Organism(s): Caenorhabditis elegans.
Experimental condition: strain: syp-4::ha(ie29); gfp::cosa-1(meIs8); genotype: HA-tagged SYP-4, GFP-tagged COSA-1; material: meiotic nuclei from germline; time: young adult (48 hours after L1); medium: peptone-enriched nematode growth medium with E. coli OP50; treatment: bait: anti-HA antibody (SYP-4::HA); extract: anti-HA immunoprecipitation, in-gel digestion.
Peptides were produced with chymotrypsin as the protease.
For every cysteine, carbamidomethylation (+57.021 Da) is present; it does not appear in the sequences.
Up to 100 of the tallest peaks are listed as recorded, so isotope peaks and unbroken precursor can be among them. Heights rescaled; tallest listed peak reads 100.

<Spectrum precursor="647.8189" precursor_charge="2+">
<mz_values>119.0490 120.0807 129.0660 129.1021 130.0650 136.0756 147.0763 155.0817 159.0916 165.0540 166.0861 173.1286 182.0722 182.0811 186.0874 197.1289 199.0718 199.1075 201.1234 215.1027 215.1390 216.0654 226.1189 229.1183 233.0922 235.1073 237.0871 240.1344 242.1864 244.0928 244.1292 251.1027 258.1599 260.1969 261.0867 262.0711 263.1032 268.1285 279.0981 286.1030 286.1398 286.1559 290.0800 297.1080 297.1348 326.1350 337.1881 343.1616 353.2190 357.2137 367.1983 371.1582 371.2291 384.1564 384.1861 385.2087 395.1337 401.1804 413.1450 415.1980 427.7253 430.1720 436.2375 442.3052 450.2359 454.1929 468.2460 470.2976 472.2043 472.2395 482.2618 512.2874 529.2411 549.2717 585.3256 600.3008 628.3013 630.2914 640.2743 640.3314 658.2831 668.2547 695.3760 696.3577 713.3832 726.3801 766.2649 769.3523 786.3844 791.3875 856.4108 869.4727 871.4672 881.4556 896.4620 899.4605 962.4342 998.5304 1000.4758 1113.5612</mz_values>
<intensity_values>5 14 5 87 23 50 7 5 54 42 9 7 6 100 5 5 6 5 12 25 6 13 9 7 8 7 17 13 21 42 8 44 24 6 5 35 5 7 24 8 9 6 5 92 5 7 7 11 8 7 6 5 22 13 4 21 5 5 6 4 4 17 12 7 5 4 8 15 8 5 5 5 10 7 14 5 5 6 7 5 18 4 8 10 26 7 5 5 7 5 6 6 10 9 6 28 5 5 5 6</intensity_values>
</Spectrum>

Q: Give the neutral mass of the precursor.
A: Neutral mass: 1293.623 Da; formula: (m/z − 1.00728) × 2.

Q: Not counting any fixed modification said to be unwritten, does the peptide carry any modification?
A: No, none.

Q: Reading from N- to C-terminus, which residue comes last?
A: Tyrosine, symbol Y.

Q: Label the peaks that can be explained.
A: 182.0811 -> y1; 297.1080 -> y2; 242.1864 -> b2; 371.2291 -> b3; 470.2976 -> b4; 585.3256 -> b5; 713.3832 -> b6; 899.4605 -> b7; 450.2359 -> b7++; 998.5304 -> b8; 1113.5612 -> b9; 279.0981 -> y2-H2O; 353.2190 -> b3-H2O; 695.3760 -> b6-H2O; 696.3577 -> b6-NH3; 881.4556 -> b7-H2O; 442.3052 -> a4; 871.4672 -> a7; 343.1616 -> int(VDQ); 357.2137 -> int(KEV); 401.1804 -> int(WVD); 430.1720 -> int(DQW); 472.2043 -> int(EVDQ); 472.2395 -> int(KEVD); 529.2411 -> int(VDQW); 136.0756 -> imm Y; 159.0916 -> imm W

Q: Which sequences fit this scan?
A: LKEVDQWVDY
Reliability: 0.99

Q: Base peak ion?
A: m/z 182.0811 = y1; the last residue (Y), charge 1+.